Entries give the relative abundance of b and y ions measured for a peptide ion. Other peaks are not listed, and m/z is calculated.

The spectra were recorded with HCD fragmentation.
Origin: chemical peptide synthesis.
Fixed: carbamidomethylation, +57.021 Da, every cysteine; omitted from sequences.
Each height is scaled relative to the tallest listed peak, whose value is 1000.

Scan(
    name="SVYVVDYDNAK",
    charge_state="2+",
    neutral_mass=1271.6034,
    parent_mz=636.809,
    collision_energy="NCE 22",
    data={147.1128: (20, "y1"), 187.1077: (500, "b2"), 218.1499: (20, "y2"), 332.1928: (40, "y3"), 350.1711: (860, "b3"), 412.6929: (30, "y7 2+"), 447.2198: (60, "y4"), 449.2395: (430, "b4"), 543.7587: (600, "y9 2+"), 548.3079: (80, "b5"), 593.2930: (10, "y10 2+"), 610.2831: (140, "y5"), 663.3348: (20, "b6"), 725.3101: (480, "y6"), 824.3785: (1000, "y7"), 923.4469: (380, "y8"), 1086.5103: (470, "y9")}
)

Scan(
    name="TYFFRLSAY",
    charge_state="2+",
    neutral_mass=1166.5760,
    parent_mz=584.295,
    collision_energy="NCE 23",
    data={182.0812: (200, "y1"), 253.1183: (110, "y2"), 265.1183: (490, "b2"), 340.1503: (20, "y3"), 412.1867: (70, "b3"), 452.2398: (60, "y7 2+"), 453.2344: (30, "y4"), 493.7584: (40, "b8 2+"), 533.7715: (60, "y8 2+"), 609.3355: (60, "y5"), 715.3562: (20, "b5"), 756.4039: (220, "y6"), 828.4403: (50, "b6"), 903.4723: (1000, "y7"), 915.4723: (110, "b7"), 986.5094: (180, "b8"), 1066.5356: (40, "y8")}
)

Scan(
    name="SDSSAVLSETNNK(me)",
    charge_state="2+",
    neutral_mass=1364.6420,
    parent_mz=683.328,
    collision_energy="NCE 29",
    data={203.0663: (130, "b2"), 290.0983: (60, "b3"), 377.1303: (20, "b4"), 448.1674: (200, "b5"), 490.2620: (130, "y4"), 547.2358: (130, "b6"), 619.3046: (180, "y5"), 660.3199: (30, "b7"), 706.3366: (730, "y6"), 819.4207: (1000, "y7"), 918.4891: (490, "y8"), 989.5262: (170, "y9"), 1076.5582: (80, "y10"), 1163.5902: (30, "y11")}
)

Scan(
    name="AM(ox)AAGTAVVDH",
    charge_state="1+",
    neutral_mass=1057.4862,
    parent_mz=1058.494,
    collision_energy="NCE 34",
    data={156.0768: (790, "y1"), 219.0798: (330, "b2"), 271.1037: (1000, "y2"), 290.1169: (590, "b3"), 361.1540: (210, "b4"), 370.1721: (850, "y3"), 418.1755: (60, "b5"), 469.2405: (530, "y4"), 519.2231: (140, "b6"), 540.2776: (350, "y5"), 590.2603: (200, "b7"), 641.3253: (100, "y6"), 689.3287: (120, "b8"), 698.3468: (250, "y7"), 769.3839: (140, "y8"), 840.4210: (150, "y9")}
)

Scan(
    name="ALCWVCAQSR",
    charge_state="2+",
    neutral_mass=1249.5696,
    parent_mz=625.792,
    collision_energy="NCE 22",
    data={175.1190: (30, "y1"), 185.1284: (120, "b2"), 262.1510: (100, "y2"), 345.1591: (430, "b3"), 390.2096: (80, "y3"), 453.7162: (20, "y7 2+"), 461.2467: (100, "y4"), 531.2384: (90, "b4"), 533.7315: (1000, "y8 2+"), 590.2735: (50, "y9 2+"), 621.2773: (570, "y5"), 630.3068: (160, "b5"), 720.3458: (470, "y6"), 790.3375: (30, "b6"), 861.3746: (30, "b7"), 906.4250: (530, "y7"), 989.4332: (30, "b8"), 1066.4557: (220, "y8")}
)

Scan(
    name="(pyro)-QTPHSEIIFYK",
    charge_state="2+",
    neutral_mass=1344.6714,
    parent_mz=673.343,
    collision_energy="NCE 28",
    data={147.1128: (570, "y1"), 213.0870: (20, "b2"), 310.1761: (880, "y2"), 388.6823: (10, "b7 2+"), 445.2243: (30, "b8 2+"), 447.1987: (380, "b4"), 457.2445: (560, "y3"), 518.7767: (200, "y8 2+"), 534.2307: (180, "b5"), 567.3031: (1000, "y9 2+"), 570.3286: (210, "y4"), 663.2733: (500, "b6"), 683.4127: (140, "y5"), 776.3574: (770, "b7"), 812.4553: (150, "y6"), 889.4414: (910, "b8"), 899.4873: (530, "y7"), 1036.5098: (700, "b9"), 1133.5990: (20, "y9"), 1199.5731: (120, "b10")}
)

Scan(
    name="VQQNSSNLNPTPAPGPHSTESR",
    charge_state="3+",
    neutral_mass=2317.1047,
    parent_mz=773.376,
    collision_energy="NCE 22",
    data={228.1343: (455, "b2"), 262.1510: (45, "y2"), 356.1928: (136, "b3"), 470.2358: (91, "b4"), 484.2332: (364, "y9 2+"), 557.2678: (91, "b5"), 568.2782: (591, "y11 2+"), 667.3284: (864, "y13 2+"), 724.3499: (409, "y14 2+"), 780.8919: (136, "y15 2+"), 837.9133: (91, "y16 2+"), 871.4268: (136, "b8"), 881.4294: (182, "y17 2+"), 924.9454: (227, "y18 2+"), 967.4592: (227, "y9"), 981.9669: (318, "y19 2+"), 985.4697: (136, "b9"), 1038.4963: (45, "y10"), 1045.9961: (1000, "y20 2+"), 1135.5491: (364, "y11"), 1183.5702: (45, "b11"), 1333.6495: (91, "y13")}
)